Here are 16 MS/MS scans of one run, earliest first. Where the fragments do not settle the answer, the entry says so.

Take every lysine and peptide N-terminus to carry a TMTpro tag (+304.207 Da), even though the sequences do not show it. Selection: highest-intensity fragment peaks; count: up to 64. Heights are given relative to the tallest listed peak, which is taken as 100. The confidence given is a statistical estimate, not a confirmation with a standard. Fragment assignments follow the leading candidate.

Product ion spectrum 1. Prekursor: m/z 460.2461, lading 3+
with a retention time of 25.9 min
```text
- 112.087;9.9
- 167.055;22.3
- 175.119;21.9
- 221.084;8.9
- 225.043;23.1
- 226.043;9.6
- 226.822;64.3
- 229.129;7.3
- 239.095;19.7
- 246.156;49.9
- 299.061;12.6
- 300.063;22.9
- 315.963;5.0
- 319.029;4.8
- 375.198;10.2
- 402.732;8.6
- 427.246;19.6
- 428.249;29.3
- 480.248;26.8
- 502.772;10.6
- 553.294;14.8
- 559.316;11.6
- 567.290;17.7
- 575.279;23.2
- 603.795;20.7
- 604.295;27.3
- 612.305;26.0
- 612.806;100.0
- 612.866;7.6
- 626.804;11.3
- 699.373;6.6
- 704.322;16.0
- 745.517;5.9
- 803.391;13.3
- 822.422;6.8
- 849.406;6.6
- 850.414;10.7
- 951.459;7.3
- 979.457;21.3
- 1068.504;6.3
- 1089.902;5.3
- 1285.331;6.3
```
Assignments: imm R-NH3 at 112.087; y(1) at 175.119; y(2)-NH3 at 229.129; y(2) at 246.156; y(3) at 375.198; b(4)(2+) at 402.732; y(8)(2+) at 480.248; b(6)(2+) at 502.772; b(2)-NH3 at 559.316; b(7)(2+) at 567.290; y(5) at 575.279; y(6) at 704.322; y(7) at 803.391
Likeliest peptide: DRVEAEEAR
Estimated confidence: confident
Mass error: -0.6 ppm

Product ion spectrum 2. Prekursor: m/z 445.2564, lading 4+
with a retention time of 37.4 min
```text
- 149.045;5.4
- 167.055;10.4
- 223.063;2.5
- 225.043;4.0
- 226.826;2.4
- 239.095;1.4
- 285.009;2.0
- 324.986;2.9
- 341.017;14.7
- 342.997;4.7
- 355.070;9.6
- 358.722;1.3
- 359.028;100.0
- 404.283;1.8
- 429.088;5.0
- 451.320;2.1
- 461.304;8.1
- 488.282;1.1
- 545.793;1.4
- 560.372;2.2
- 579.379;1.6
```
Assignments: y(3)(2+) at 358.722; b(1) at 404.283; y(1) at 451.320; b(2) at 461.304; y(6)(2+) at 488.282; y(7)(2+) at 545.793; b(3) at 560.372; y(2) at 579.379
Likeliest peptide: VGVQN(+0.98)GTTHQK
Estimated confidence: probable
Mass error: -0.8 ppm

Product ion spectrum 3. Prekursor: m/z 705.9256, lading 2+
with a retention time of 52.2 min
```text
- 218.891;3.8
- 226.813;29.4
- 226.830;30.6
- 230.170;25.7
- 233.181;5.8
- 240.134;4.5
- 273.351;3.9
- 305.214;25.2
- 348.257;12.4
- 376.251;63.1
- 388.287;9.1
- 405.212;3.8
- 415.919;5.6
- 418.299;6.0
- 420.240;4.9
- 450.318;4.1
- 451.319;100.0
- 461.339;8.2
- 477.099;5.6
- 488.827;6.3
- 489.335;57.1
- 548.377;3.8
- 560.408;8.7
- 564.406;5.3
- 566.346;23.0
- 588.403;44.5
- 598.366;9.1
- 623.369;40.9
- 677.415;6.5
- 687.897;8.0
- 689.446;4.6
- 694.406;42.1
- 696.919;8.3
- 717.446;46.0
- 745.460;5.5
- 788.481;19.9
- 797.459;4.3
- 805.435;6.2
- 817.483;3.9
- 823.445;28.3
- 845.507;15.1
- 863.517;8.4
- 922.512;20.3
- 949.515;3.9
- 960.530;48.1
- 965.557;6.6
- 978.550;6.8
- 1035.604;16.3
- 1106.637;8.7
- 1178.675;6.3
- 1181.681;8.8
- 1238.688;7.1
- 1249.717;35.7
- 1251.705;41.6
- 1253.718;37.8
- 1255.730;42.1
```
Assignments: whole tag at 305.214; a(1) at 348.257; b(1) at 376.251; y(1) at 451.319; a(2) at 461.339; b(2) at 489.335; a(3) at 560.408; y(2) at 566.346; b(3) at 588.403; y(3) at 623.369; a(4) at 689.446; y(4) at 694.406; prec-H2O(2+) at 696.919; b(4) at 717.446; b(5) at 788.481; y(5)-H2O at 805.435; y(5) at 823.445; b(6) at 845.507; y(6) at 922.512; b(7) at 960.530; y(7) at 1035.604
Likeliest peptide: ALVEAGN(+0.98)K
Estimated confidence: confident
Mass error: -0.6 ppm

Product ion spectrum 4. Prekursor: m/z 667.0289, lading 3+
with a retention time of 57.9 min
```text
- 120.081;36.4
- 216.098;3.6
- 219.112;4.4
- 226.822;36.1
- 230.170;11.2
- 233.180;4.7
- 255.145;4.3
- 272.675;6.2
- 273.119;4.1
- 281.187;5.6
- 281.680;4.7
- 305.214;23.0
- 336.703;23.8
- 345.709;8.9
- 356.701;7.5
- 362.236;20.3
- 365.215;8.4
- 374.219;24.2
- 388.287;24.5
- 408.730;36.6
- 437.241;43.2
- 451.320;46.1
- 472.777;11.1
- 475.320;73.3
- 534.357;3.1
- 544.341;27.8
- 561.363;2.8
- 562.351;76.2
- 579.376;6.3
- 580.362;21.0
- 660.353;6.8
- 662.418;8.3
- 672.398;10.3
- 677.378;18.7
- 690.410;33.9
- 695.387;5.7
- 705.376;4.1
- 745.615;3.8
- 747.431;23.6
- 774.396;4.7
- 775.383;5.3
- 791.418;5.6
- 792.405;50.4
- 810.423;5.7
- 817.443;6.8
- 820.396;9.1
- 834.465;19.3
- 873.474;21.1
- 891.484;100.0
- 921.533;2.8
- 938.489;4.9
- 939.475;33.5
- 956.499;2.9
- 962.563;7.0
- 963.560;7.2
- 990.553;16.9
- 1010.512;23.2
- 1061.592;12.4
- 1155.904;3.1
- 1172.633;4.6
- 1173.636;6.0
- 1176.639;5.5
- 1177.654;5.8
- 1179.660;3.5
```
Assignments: imm F at 120.081; internal-SQ at 216.098; internal-AF at 219.112; internal-SQG at 273.119; y(2)-H2O(2+) at 281.680; whole tag at 305.214; b(1) at 362.236; y(1) at 451.320; b(2) at 475.320; a(3) at 534.357; b(3)-H2O at 544.341; b(3) at 562.351; y(2) at 580.362; a(4) at 662.418; b(4)-H2O at 672.398; y(3)-NH3 at 677.378; b(4) at 690.410; b(5) at 747.431; y(4)-NH3 at 774.396; y(4) at 791.418; y(13)-H2O(2+) at 810.423; b(6)-NH3 at 817.443; b(6) at 834.465; b(7)-H2O at 873.474; b(7) at 891.484; y(5) at 938.489; a(8) at 962.563; a(8)+i at 963.560; b(8) at 990.553; b(9) at 1061.592
Likeliest peptide: GLSQGSGVAFD(-18.01)NEK
Estimated confidence: probable
Mass error: -0.9 ppm

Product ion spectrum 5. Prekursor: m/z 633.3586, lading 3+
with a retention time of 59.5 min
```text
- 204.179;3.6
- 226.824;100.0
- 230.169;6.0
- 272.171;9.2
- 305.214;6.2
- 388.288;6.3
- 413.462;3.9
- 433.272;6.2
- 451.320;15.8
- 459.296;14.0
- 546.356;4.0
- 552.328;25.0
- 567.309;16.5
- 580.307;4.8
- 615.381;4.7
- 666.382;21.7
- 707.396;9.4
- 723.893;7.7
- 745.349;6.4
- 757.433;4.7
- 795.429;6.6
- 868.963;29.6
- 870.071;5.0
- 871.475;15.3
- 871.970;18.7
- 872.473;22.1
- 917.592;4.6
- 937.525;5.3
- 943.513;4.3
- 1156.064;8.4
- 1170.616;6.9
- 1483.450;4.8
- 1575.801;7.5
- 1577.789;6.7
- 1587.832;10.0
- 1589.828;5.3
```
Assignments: y(2) at 272.171; whole tag at 305.214; y(5)(2+) at 459.296; y(7)(2+) at 552.328; b(2) at 567.309; y(9)(2+) at 666.382; b(7)(2+) at 707.396; y(10)(2+) at 723.893; y(5) at 917.592
Likeliest peptide: FN(+0.98)IDADKVNPR
Estimated confidence: confident
Mass error: -0.8 ppm

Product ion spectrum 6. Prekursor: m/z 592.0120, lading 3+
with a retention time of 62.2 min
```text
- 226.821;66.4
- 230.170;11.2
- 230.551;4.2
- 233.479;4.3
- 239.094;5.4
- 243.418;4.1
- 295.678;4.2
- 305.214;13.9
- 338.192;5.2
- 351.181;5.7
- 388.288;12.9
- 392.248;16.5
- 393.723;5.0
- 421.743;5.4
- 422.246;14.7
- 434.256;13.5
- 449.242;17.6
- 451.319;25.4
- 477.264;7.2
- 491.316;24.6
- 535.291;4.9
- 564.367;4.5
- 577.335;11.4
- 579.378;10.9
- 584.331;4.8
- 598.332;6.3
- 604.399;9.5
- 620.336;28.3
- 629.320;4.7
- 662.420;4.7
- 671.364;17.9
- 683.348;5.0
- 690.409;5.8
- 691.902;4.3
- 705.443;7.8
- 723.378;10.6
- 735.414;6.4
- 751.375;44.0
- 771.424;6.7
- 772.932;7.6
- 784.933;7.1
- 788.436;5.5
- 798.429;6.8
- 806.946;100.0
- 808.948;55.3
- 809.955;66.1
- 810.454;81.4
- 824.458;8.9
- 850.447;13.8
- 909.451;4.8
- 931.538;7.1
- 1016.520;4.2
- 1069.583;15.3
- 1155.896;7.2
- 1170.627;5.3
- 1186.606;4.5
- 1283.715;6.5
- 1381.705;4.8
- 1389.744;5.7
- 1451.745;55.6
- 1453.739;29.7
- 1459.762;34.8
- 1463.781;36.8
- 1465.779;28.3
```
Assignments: whole tag at 305.214; b(1) at 392.248; y(4)(2+) at 422.246; y(1) at 451.319; b(2) at 491.316; y(6)(2+) at 535.291; y(2) at 579.378; b(3) at 604.399; y(9)(2+) at 691.902; b(4) at 705.443; b(6) at 931.538; y(6) at 1069.583; y(7) at 1170.627; y(8) at 1283.715
Likeliest peptide: SVITPEIEQK, carrying a sodium ion in place of a proton (+21.982 Da) at an undetermined site
Estimated confidence: possible

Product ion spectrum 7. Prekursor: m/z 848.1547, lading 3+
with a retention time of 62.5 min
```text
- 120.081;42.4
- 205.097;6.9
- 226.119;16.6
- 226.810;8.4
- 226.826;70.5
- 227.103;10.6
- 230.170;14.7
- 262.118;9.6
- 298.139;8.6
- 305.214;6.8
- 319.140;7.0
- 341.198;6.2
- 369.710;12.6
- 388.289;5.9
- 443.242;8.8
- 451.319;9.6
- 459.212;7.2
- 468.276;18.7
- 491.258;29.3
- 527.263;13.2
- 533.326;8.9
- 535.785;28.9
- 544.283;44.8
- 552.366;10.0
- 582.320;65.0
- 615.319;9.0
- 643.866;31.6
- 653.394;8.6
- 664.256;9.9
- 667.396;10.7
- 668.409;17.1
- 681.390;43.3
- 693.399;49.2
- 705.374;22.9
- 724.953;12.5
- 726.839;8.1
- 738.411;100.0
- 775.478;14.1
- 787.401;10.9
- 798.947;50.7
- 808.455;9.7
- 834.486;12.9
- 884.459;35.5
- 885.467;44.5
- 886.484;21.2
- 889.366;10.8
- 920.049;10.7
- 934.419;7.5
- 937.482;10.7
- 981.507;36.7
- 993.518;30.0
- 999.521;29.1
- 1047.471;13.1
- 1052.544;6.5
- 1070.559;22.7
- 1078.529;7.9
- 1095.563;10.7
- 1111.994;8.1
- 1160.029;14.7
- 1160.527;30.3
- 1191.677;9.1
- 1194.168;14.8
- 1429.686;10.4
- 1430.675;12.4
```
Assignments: whole tag at 305.214; y(1) at 451.319; b(2) at 533.326; y(2) at 552.366; y(3) at 667.396; b(7)(2+) at 668.409; b(4) at 705.374; b(8)(2+) at 724.953; b(9)(2+) at 775.478; y(6) at 993.518
Likeliest peptide: IDGN(+0.98)KVVLTPNDDTK
Estimated confidence: likely

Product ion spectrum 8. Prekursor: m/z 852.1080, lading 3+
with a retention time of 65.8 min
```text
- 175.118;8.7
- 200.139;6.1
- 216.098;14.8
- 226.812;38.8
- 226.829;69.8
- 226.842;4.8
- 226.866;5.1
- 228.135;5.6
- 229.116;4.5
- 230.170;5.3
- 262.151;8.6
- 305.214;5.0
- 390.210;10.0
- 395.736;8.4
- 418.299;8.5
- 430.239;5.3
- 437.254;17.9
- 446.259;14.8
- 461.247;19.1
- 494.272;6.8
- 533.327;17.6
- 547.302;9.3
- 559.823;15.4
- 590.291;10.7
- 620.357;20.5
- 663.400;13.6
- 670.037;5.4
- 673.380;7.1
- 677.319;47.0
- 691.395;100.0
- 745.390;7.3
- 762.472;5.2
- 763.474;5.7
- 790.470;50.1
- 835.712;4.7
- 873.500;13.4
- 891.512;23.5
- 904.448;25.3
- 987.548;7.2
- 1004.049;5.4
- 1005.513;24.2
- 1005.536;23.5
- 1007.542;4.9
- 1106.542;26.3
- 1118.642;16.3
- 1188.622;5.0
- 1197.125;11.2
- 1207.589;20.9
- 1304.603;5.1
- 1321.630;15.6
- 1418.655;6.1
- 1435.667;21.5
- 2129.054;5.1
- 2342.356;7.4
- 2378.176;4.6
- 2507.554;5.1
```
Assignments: y(1) at 175.118; internal-NL-CO at 200.139; internal-TN at 216.098; internal-NL at 228.135; y(2) at 262.151; whole tag at 305.214; y(3) at 390.210; b(1) at 418.299; y(4) at 461.247; b(2) at 533.327; y(5) at 590.291; b(3) at 620.357; a(4) at 663.400; b(4)-H2O at 673.380; y(6) at 677.319; b(4) at 691.395; a(5) at 762.472; a(5)+i at 763.474; b(5) at 790.470; b(6)-H2O at 873.500; b(6) at 891.512; y(8) at 904.448; b(7)-H2O at 987.548; y(10) at 1106.542; b(8) at 1118.642; y(11) at 1207.589; y(12)-NH3 at 1304.603; y(12) at 1321.630; y(13)-NH3 at 1418.655; y(13) at 1435.667
Likeliest peptide: LDSAVTNLNNTTTNLSEAQSR with an M+1 precursor
Estimated confidence: confident

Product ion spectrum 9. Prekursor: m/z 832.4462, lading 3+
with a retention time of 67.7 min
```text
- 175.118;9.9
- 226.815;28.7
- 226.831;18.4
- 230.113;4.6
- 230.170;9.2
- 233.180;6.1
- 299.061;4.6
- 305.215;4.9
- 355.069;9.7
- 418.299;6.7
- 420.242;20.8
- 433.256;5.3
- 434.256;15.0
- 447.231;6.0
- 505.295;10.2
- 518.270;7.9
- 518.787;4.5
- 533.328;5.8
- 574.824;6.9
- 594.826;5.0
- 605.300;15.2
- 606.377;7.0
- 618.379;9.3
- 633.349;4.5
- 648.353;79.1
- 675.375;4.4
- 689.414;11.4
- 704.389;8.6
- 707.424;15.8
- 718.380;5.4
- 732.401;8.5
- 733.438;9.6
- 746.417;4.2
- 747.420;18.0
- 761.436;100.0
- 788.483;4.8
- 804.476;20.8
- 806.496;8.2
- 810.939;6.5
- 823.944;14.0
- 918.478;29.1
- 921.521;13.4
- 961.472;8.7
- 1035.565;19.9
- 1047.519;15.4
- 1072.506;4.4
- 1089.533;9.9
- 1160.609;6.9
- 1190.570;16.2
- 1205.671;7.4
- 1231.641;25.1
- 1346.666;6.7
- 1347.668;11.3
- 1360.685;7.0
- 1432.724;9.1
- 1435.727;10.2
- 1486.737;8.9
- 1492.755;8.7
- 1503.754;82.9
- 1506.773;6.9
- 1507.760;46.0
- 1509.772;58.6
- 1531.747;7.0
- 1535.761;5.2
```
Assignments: y(1) at 175.118; whole tag at 305.215; b(1) at 418.299; y(4) at 447.231; y(5) at 518.270; y(6) at 605.300; b(3) at 606.377; b(4)-H2O at 689.414; b(4) at 707.424; y(7) at 718.380; b(5)-H2O at 788.483; b(5) at 806.496; b(6) at 921.521; y(9) at 961.472; b(7) at 1035.565; y(10)-NH3 at 1072.506; y(10) at 1089.533; y(11) at 1190.570; b(9) at 1205.671; y(13) at 1346.666; y(13)+i at 1347.668
Likeliest peptide: LTSTVDNLGVTQENLSAANSR with an M+1 precursor
Estimated confidence: probable

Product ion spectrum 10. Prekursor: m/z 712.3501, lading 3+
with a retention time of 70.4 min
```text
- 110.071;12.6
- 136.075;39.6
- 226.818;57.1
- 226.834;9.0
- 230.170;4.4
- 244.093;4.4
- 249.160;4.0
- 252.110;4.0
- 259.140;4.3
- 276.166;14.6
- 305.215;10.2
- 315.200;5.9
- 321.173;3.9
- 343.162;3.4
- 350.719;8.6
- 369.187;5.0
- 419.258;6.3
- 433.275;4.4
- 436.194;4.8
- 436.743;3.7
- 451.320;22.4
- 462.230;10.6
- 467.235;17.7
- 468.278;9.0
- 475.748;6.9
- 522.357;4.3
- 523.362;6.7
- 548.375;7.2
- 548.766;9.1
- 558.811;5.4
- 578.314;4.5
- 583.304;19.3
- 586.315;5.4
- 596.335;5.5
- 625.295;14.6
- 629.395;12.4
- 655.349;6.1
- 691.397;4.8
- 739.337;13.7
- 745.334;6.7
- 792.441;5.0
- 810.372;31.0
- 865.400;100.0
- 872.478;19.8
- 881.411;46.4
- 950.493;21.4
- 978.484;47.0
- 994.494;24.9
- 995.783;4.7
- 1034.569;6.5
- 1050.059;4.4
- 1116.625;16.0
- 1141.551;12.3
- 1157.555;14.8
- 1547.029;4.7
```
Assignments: imm Y at 136.075; y(2)-NH3 at 259.140; y(2) at 276.166; whole tag at 305.215; y(4) at 462.230; b(1) at 468.278; b(2) at 583.304; y(5) at 625.295; y(6) at 739.337; y(7) at 810.372; b(5) at 865.400; y(8) at 881.411; a(6) at 950.493; b(6) at 978.484; y(9) at 994.494; b(7) at 1141.551; y(10) at 1157.555
Likeliest peptide: YDAN(-17.03)NIYLAANYGETR
Estimated confidence: unlikely
Alternative assignments: YDANN(-17.03)IYLAANYGETR - unlikely

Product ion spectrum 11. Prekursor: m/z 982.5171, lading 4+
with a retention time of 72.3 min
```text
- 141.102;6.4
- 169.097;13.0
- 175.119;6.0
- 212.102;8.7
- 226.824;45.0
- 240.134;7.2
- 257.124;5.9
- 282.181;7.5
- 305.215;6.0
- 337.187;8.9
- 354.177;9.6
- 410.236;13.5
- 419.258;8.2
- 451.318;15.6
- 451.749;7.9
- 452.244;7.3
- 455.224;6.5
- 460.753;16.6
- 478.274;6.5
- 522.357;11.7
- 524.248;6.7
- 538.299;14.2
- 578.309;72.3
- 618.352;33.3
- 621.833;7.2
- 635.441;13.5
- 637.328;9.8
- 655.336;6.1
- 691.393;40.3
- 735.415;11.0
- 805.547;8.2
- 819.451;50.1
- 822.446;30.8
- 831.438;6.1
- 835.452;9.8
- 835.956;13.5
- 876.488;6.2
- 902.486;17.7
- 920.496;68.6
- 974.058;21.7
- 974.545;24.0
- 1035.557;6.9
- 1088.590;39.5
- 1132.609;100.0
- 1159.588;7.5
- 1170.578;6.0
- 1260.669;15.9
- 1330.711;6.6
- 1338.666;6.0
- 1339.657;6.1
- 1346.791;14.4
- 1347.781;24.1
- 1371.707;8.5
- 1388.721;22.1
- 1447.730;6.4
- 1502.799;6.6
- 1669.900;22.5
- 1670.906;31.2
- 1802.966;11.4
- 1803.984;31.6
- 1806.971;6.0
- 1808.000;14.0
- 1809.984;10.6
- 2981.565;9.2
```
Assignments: internal-PA-CO at 141.102; internal-PA at 169.097; y(1) at 175.119; internal-PN at 212.102; internal-APA at 240.134; internal-QQ at 257.124; internal-PAI at 282.181; whole tag at 305.215; internal-PAPA at 337.187; internal-QQP at 354.177; internal-QPAI at 410.236; internal-TQQP at 455.224; y(3) at 478.274; internal-PAIQQ at 538.299; b(3) at 578.309; y(11)-H2O(2+) at 621.833; b(4) at 691.393; y(6) at 735.415; b(5) at 819.451; y(7) at 822.446; y(15)(2+) at 835.452; y(15)(2+)+i at 835.956; b(6)-H2O at 902.486; b(6) at 920.496; y(9) at 1035.557; b(8) at 1088.590; y(10) at 1132.609; y(11) at 1260.669; y(26)(2+) at 1371.707; y(12) at 1388.721; y(15) at 1669.900; y(15)+i at 1670.906
Likeliest peptide: SADIQTPAPAANTSISATQQPAIQQPNVSGTVW(+3.99)IR
Estimated confidence: possible

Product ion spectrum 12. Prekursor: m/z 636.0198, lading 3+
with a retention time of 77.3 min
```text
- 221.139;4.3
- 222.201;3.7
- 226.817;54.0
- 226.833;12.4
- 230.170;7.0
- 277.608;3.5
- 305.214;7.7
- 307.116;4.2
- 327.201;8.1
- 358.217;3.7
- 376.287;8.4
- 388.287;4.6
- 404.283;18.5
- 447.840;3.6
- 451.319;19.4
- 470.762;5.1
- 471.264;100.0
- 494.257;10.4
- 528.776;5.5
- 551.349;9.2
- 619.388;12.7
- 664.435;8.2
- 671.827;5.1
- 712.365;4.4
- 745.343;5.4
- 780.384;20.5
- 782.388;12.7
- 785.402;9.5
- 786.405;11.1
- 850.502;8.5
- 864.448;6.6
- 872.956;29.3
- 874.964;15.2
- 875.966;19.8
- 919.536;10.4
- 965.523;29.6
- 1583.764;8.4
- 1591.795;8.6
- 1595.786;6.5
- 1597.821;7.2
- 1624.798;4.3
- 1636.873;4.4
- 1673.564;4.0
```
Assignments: whole tag at 305.214; y(3)(2+) at 358.217; a(1) at 376.287; b(1) at 404.283; y(1) at 451.319; y(5)(2+) at 471.264; y(6)(2+) at 528.776; b(2) at 551.349; b(3) at 664.435; b(5) at 850.502; b(6) at 965.523
Likeliest peptide: VFLADDPEEIK with a sodium ion in place of a proton (+21.982 Da); the site is not settled
Estimated confidence: probable

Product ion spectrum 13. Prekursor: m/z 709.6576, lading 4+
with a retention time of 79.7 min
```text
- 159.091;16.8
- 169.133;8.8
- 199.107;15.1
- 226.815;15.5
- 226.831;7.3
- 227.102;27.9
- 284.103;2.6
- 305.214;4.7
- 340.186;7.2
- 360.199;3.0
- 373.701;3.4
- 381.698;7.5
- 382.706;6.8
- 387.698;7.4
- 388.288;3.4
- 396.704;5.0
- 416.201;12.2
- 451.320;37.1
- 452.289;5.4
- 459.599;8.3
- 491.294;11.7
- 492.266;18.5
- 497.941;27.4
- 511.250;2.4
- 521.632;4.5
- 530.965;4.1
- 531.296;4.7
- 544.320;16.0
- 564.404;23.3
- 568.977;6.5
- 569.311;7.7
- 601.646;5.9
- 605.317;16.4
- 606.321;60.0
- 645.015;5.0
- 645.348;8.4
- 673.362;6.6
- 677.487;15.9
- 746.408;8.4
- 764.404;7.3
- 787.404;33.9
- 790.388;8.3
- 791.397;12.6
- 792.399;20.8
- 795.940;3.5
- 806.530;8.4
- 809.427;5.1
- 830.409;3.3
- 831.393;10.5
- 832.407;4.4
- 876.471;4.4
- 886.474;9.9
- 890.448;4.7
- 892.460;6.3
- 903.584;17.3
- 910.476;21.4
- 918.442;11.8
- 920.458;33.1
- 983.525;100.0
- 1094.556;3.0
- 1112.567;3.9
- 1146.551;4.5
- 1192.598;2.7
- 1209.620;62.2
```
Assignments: whole tag at 305.214; internal-LPE at 340.186; b(4)(2+) at 416.201; y(1) at 451.320; b(6)(3+) at 459.599; b(7)(3+) at 497.941; b(8)(3+) at 530.965; b(8)(3+)+i at 531.296; y(2) at 564.404; b(9)(3+) at 568.977; b(9)(3+)+i at 569.311; b(11)(3+) at 645.015; b(11)(3+)+i at 645.348; y(3) at 677.487; b(7)(2+) at 746.408; b(8)(2+) at 795.940; y(4) at 806.530; b(4) at 831.393; y(5) at 903.584; b(10)(2+) at 910.476
Likeliest peptide: EYD(-18.01)HIKDVNDLPELLK
Estimated confidence: possible
Alternative assignments: E(-18.01)YDHIKDVNDLPELLK - unlikely

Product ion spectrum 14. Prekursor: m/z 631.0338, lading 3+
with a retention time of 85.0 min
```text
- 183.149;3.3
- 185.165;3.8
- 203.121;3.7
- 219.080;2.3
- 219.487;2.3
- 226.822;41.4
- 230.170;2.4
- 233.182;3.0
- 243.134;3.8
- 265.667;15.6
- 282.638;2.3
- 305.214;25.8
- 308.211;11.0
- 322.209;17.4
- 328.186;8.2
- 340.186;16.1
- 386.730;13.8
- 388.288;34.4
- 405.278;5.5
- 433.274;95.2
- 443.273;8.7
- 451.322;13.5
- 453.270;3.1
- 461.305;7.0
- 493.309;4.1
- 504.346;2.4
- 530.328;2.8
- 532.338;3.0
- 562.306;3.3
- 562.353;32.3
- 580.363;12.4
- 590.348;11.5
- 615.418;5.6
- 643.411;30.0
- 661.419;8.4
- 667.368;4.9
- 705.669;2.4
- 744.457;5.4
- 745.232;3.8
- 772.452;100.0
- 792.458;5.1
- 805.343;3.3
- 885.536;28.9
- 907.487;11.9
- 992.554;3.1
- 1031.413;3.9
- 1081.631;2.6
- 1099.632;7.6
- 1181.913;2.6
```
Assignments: internal-LE at 243.134; whole tag at 305.214; y(3)-H2O(2+) at 322.209; internal-LVD at 328.186; internal-PLE at 340.186; a(1) at 405.278; b(1) at 433.274; y(1) at 451.322; internal-PLEL at 453.270; b(2) at 530.328; y(2) at 562.353; a(3) at 615.418; b(3) at 643.411; y(3) at 661.419; internal-PLELVD at 667.368; a(4) at 744.457; b(4) at 772.452; y(4) at 792.458; b(5) at 885.536; y(5) at 907.487; b(7)-H2O at 1081.631; b(7) at 1099.632
Likeliest peptide: QPLELVDMVE(-18.01)K
Estimated confidence: possible

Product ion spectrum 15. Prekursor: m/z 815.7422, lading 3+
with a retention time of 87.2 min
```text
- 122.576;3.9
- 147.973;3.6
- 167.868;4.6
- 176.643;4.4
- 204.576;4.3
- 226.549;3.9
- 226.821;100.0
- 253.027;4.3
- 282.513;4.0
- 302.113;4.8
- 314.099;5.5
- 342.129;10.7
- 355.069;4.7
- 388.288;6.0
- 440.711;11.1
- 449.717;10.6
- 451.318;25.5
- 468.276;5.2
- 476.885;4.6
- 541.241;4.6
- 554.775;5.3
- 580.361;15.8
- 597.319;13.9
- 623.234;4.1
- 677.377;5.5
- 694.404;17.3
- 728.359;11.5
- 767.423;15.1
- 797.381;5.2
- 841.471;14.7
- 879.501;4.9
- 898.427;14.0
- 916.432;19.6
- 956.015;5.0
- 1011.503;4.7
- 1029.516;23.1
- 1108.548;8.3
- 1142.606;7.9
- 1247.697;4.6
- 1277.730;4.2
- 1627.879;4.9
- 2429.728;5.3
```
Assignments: y(1) at 451.318; b(1) at 468.276; y(2) at 580.361; b(2) at 597.319; y(3)-NH3 at 677.377; y(3) at 694.404; b(3) at 728.359; b(4)-H2O at 797.381; y(4) at 841.471; b(5)-H2O at 898.427; b(5) at 916.432; b(6)-H2O at 1011.503; b(6) at 1029.516; b(7) at 1142.606
Likeliest peptide: YEMSTLIDDTMFNEK
Estimated confidence: confident
Mass error: -2.2 ppm

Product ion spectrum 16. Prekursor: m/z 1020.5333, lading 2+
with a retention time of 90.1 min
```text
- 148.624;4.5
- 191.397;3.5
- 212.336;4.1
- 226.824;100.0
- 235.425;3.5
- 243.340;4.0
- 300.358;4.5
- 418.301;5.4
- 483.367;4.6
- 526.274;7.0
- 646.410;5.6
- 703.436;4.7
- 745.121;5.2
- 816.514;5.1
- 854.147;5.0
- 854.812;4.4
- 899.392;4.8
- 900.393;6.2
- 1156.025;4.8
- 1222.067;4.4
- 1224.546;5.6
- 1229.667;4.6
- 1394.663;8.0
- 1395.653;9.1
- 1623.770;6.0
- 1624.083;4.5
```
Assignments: b(1) at 418.301; y(4) at 526.274; b(3) at 646.410; b(4) at 703.436; b(5) at 816.514; y(7) at 899.392; y(10) at 1224.546; y(12) at 1394.663
Likeliest peptide: LLN(+0.98)GIPIDEEDFFGR
Estimated confidence: probable
Mass error: -0.8 ppm

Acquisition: The protease used was trypsin. Which instrument? Orbitrap Fusion Lumos.